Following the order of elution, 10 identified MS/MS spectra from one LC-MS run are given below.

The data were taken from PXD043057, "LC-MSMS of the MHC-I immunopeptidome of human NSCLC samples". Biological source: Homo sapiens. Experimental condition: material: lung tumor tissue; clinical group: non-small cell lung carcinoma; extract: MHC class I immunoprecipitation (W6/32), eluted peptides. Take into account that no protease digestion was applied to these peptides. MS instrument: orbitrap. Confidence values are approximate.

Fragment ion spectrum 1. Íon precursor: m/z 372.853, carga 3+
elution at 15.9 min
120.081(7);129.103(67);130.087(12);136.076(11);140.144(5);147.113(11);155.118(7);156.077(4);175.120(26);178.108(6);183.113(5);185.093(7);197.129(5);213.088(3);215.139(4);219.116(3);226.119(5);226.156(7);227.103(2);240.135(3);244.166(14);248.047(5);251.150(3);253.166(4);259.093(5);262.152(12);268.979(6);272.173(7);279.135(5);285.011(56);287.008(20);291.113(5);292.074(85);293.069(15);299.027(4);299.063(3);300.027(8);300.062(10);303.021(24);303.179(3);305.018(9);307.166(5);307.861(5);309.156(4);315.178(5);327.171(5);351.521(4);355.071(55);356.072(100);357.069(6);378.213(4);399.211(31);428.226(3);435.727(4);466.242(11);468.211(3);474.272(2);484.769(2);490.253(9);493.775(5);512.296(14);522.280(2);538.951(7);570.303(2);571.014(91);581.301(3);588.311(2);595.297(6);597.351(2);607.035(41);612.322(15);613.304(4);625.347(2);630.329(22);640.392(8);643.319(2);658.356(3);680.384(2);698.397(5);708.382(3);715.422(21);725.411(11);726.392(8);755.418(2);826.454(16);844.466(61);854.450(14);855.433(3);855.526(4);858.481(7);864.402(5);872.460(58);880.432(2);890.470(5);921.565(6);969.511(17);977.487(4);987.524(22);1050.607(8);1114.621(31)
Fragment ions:
175.12,y1
262.15,y2
399.21,y3
512.30,y4
640.39,y5
755.42,y6
378.21,y6++
435.73,y7++
969.51,y8
183.11,b2-CH4SO
219.12,a2
351.52,precursor-CH4SO+++
What it could be:
1. M(ox)VDDKIHSR	probable
Residues the ladder does not order: none

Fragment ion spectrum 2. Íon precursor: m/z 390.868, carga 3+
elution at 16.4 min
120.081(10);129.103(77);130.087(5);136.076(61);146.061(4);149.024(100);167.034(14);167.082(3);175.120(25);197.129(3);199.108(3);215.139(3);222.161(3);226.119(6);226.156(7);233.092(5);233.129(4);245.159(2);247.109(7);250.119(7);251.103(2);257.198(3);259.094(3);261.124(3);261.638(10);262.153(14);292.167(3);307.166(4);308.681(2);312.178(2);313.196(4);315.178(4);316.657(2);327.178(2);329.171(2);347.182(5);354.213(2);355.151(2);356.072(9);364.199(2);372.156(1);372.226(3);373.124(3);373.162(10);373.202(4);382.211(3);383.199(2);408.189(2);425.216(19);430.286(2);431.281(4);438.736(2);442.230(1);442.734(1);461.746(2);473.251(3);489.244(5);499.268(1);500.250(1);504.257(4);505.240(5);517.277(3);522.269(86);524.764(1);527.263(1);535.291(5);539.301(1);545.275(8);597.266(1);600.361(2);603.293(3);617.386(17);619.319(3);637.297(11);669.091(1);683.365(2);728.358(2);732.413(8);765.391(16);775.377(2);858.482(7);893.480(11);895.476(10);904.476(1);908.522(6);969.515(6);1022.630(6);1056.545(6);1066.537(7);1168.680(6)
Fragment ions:
175.12,y1
262.15,y2
425.22,y3
522.27,y4
261.64,y4++
637.30,y5
765.39,y6
383.20,y6++
893.48,y7
1056.55,y8
408.19,y3-NH3
504.26,y4-H2O
505.24,y4-NH3
438.74,y7-NH3++
517.28,b4-NH3
316.66,b5-NH3++
250.12,a2
372.23,internal-KKD
535.29,internal-YKKD
136.08,Imm-Y
What it could be:
1. NYKKDPYSR	confident
Residues the ladder does not order: none

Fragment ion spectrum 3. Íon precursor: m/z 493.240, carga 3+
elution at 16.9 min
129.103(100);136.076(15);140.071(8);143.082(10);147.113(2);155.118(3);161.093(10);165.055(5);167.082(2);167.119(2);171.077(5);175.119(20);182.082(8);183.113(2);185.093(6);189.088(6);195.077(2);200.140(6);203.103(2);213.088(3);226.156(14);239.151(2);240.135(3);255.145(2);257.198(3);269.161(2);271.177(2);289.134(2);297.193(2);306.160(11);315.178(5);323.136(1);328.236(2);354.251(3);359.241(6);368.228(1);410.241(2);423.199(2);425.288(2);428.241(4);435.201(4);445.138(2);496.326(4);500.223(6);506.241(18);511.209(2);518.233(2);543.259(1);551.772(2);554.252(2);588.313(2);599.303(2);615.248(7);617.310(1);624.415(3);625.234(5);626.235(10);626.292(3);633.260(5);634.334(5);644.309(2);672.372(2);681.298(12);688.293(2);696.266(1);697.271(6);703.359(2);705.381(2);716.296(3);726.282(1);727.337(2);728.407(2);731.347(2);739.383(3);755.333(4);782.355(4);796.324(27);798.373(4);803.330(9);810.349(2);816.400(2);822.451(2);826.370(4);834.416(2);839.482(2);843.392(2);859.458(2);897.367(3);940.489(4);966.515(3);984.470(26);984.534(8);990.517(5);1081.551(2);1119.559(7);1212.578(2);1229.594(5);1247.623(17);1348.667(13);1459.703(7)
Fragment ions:
175.12,y1
306.16,y2
435.20,y3
506.24,y4
634.33,y5
834.42,y7
990.52,y8
1119.56,y9
1247.62,y10
1348.67,y11
289.13,y2-NH3
617.31,y5-NH3
816.40,y7-H2O
551.77,y9-NH3++
213.09,b2-H2O
626.29,b5-H2O
755.33,b6-H2O
826.37,b7-H2O
203.10,a2
271.18,internal-AKA
What it could be:
1. ETQEREAKAEMR	confident
Residues the ladder does not order: E6-A7

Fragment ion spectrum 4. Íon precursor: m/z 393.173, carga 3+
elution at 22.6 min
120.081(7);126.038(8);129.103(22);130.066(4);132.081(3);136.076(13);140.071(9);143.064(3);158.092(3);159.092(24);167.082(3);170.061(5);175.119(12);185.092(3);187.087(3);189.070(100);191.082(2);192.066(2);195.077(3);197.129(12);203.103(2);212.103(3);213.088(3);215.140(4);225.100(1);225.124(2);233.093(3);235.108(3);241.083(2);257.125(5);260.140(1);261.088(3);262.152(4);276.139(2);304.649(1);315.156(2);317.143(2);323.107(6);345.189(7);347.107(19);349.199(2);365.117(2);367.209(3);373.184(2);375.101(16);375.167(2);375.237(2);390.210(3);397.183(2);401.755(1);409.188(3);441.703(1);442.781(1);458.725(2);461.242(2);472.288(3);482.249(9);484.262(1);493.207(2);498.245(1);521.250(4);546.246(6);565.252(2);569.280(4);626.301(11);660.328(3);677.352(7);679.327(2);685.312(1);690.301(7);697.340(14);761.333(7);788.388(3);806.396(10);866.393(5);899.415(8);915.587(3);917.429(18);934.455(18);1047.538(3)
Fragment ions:
175.12,y1
409.19,y3
546.25,y4
317.14,y5++
690.30,y6
761.33,y7
158.09,y1-NH3
345.19,y3-CH4SO
482.25,y4-CH4SO
569.28,y5-CH4SO
626.30,y6-CH4SO
697.34,y7-CH4SO
213.09,b2-H2O
203.10,a2
159.09,Imm-W
What it could be:
1. ETWAGSHSM(ox)R	probable
Residues the ladder does not order: E1-W3, S8-M9

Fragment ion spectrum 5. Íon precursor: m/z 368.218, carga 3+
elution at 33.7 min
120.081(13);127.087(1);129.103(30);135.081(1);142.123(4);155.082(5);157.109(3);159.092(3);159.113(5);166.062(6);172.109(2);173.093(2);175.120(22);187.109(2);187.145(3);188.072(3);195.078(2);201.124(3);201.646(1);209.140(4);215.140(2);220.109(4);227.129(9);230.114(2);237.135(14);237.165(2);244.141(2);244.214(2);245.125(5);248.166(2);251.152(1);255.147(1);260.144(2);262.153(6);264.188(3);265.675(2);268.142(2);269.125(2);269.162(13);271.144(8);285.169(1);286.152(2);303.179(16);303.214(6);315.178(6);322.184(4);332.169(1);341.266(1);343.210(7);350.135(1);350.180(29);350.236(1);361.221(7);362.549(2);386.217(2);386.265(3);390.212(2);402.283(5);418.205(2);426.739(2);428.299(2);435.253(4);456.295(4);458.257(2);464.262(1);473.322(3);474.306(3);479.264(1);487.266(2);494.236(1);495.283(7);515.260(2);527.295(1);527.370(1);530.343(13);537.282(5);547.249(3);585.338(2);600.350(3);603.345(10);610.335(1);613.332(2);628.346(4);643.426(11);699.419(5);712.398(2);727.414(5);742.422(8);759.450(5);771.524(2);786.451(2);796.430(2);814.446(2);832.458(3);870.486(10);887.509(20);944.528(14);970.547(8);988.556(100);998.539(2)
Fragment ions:
175.12,y1
303.21,y2
402.28,y3
201.65,y3++
473.32,y4
237.17,y4++
530.34,y5
265.68,y5++
643.43,y6
771.52,y7
386.27,y7++
157.11,y1-H2O
456.30,y4-NH3
173.09,a2
What it could be:
1. EAMKLGAVKR	probable
Residues the ladder does not order: E1-M3

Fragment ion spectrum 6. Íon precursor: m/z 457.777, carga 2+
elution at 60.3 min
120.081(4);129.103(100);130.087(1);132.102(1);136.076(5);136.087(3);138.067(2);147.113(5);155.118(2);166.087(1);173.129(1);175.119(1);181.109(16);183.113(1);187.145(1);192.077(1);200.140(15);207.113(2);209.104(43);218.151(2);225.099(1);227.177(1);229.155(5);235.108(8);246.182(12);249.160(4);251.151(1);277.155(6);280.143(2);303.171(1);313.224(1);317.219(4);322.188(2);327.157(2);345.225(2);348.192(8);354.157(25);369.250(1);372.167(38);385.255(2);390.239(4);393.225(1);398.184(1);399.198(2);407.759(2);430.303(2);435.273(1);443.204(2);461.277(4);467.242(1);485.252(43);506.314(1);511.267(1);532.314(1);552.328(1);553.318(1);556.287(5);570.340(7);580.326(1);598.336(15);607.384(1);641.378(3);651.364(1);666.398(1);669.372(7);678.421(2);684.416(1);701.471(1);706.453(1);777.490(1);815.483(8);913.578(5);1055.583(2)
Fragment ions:
246.18,y2
317.22,y3
430.30,y4
706.45,y6
777.49,y7
209.10,b2
372.17,b3
485.25,b4
598.34,b5
669.37,b6
229.16,y2-NH3
354.16,b3-H2O
467.24,b4-H2O
580.33,b5-H2O
651.36,b6-H2O
181.11,a2
570.34,a5
641.38,a6
200.14,internal-AK
207.11,internal-AY-CO
227.18,internal-II
235.11,internal-AY
249.16,internal-YI-CO
277.16,internal-YI
313.22,internal-IAK
348.19,internal-AYI
390.24,internal-YII
461.28,internal-AYII
136.08,Imm-Y
What it could be:
1. HAYIIAKV	confident
Residues the ladder does not order: K7-V8

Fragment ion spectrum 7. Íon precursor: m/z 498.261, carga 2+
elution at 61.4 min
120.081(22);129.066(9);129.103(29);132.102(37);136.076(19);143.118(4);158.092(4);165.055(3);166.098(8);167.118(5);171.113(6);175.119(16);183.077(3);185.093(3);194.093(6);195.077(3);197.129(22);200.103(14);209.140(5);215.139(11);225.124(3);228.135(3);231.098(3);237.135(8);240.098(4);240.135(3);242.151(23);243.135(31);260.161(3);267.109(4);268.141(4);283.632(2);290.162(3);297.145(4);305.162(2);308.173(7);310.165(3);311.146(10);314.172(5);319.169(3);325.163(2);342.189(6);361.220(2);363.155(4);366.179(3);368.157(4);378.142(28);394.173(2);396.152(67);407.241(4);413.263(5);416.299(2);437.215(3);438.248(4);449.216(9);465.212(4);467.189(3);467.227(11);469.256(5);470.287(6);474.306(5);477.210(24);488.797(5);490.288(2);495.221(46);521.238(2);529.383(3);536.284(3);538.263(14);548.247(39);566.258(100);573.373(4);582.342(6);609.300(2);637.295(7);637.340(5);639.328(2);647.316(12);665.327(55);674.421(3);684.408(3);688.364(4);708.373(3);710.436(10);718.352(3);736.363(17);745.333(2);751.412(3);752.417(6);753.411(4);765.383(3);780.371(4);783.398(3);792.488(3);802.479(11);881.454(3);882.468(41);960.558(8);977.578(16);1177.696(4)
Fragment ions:
132.10,y1
260.16,y2
396.15,b3
495.22,b4
566.26,b5
283.63,b5++
665.33,b6
736.36,b7
242.15,y2-H2O
243.14,y2-NH3
314.17,y3-NH3
378.14,b3-H2O
477.21,b4-H2O
548.25,b5-H2O
647.32,b6-H2O
718.35,b7-H2O
231.10,a2
368.16,a3
467.23,a4
538.26,a5
708.37,a7
143.12,internal-VA-CO
171.11,internal-VA
200.10,internal-AQ
209.14,internal-HV-CO
237.14,internal-HV
267.11,internal-EH
308.17,internal-HVA
366.18,internal-EHV
407.24,internal-HVAV
437.22,internal-EHVA
What it could be:
1. EEHVAVAQL	confident
Residues the ladder does not order: E1-H3

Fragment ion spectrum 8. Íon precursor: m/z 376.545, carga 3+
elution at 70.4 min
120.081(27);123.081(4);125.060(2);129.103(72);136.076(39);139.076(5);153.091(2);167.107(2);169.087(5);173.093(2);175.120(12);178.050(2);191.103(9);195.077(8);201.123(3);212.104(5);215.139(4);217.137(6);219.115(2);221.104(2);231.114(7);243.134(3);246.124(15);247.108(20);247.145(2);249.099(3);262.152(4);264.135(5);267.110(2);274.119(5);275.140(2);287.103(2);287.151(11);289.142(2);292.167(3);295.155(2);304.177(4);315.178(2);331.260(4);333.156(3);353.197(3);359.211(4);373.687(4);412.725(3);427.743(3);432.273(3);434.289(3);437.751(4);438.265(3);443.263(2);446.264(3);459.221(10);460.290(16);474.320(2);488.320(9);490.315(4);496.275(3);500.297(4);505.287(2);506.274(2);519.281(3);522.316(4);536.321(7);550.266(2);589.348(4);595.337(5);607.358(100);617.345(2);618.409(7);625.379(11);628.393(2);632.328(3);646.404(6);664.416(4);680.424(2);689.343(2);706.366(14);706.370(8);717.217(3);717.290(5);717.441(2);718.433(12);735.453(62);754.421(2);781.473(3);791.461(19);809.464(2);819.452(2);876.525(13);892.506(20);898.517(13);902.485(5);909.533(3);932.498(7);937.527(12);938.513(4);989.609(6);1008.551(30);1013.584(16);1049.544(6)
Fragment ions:
191.10,y2
460.29,y4
607.36,y5
735.45,y6
898.52,y7
412.73,b6++
937.53,b7
173.09,y2-H2O
443.26,y4-NH3
589.35,y5-H2O
717.44,y6-H2O
718.43,y6-NH3
212.10,b2-H2O
909.53,a7
215.14,internal-LT
292.17,internal-YK
304.18,internal-FR
432.27,internal-KFR
595.34,internal-YKFR
120.08,Imm-F
136.08,Imm-Y
What it could be:
1. TQYKFRLTA	confident
Residues the ladder does not order: T1-Q2, T8-A9

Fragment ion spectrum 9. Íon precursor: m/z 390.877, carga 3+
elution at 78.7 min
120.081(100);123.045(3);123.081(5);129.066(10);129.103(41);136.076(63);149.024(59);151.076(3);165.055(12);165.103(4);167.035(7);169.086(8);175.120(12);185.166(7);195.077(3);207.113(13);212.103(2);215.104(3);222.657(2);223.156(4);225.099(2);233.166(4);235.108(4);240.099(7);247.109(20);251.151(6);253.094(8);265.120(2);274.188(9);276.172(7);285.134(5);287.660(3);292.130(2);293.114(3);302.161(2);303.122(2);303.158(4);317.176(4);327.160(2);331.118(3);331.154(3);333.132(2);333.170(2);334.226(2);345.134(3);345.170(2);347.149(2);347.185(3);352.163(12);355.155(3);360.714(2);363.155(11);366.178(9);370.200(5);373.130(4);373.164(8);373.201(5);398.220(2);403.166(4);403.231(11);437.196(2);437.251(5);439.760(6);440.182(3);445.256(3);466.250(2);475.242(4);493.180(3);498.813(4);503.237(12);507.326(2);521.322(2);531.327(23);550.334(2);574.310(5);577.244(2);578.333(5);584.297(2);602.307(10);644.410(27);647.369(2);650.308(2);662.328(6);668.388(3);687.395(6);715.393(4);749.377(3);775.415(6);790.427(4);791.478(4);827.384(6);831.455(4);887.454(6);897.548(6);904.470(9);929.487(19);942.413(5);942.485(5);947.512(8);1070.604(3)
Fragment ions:
175.12,y1
274.19,y2
403.23,y3
531.33,y4
644.41,y5
791.48,y6
439.76,y7++
293.11,b2
265.12,a2
120.08,Imm-F
136.08,Imm-Y
What it could be:
1. EYSFLKEVR	confident
Residues the ladder does not order: E1-Y2

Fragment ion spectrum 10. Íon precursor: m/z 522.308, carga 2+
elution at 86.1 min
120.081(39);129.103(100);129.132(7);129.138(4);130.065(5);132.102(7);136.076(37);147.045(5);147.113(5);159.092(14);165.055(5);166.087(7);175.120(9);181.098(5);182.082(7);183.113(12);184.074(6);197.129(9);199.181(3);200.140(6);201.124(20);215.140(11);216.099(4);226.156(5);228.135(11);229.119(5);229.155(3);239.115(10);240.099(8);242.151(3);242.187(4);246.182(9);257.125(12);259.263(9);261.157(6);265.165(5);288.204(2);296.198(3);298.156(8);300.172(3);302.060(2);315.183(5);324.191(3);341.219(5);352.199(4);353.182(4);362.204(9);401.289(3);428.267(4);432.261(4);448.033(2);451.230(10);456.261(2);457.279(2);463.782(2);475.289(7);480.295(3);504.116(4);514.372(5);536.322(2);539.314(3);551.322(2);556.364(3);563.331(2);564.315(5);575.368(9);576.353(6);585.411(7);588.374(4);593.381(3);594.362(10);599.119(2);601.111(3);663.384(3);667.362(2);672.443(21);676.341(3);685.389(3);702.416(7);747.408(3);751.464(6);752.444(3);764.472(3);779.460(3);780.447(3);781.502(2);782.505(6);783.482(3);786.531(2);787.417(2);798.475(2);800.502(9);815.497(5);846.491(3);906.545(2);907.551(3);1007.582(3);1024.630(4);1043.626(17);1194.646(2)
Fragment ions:
147.11,y1
261.16,y2
362.20,y3
475.29,y4
588.37,y5
702.42,y6
815.50,y7
229.12,b2
129.10,y1-H2O
457.28,y4-H2O
685.39,y6-NH3
798.48,y7-NH3
324.19,b3-H2O
551.32,b5-H2O
201.12,a2
What it could be:
1. EVLNLLTNK	probable
Residues the ladder does not order: E1-V2